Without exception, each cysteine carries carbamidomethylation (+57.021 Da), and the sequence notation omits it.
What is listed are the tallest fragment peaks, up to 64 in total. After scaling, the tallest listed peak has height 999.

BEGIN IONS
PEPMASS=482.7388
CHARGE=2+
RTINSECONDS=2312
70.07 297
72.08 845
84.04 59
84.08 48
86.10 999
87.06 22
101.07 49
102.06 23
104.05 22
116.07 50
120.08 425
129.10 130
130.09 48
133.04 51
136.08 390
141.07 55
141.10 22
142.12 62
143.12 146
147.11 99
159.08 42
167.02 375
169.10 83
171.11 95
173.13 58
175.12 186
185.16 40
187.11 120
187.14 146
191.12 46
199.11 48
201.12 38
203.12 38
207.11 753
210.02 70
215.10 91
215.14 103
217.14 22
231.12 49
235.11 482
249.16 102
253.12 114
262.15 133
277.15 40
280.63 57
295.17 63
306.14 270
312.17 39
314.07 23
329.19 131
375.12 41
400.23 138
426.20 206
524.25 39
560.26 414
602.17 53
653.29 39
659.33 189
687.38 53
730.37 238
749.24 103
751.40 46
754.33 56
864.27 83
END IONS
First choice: SFAVCAPGR (prob. 99%)
Intensity explained: 52%; Backbone bonds with an ion: 6 of 8; Source protein: Galactokinase (PLOB_00005514, A0ABN8QF69); Location: 26-34; Species: Porites lobata; Neutral mass: 963.463 Da; Cleavage: one end was not made by the enzyme; Order not fixed by the main ion series: S1-F2, P7-G8
Peak assignments:
m/z 72.08: imm V
m/z 207.11: a2
m/z 235.11: b2
m/z 120.08: imm F
m/z 560.26: y5
m/z 70.07: imm P
m/z 306.14: b3
m/z 730.37: y7
m/z 659.33: y6
m/z 175.12: y1
m/z 143.12: internal AV-CO
m/z 400.23: y4
m/z 329.19: y3
m/z 171.11: internal AV
m/z 169.10: internal AP
m/z 280.63: y5^2
m/z 133.04: imm C(cam)
m/z 312.17: y3-NH3
m/z 141.10: internal AP-CO

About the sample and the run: The sample was prepared from Porites lobata. Reciprocal transplant experiment with lobe coral colonies from a polluted nearshore site and a less polluted offshore site, testing whether the populations are locally adapted. Fragments of three colonies per population were back- or cross-transplanted for 30 days (4 origin-by-site treatments) and the coral host proteome was compared. Sample details: material: coral fragment; extract: host S9 post-mitochondrial protein fraction, tryptic digest. The enzyme used for digestion was trypsin. The instrument in this experiment was Q Exactive; ions were fragmented by HCD.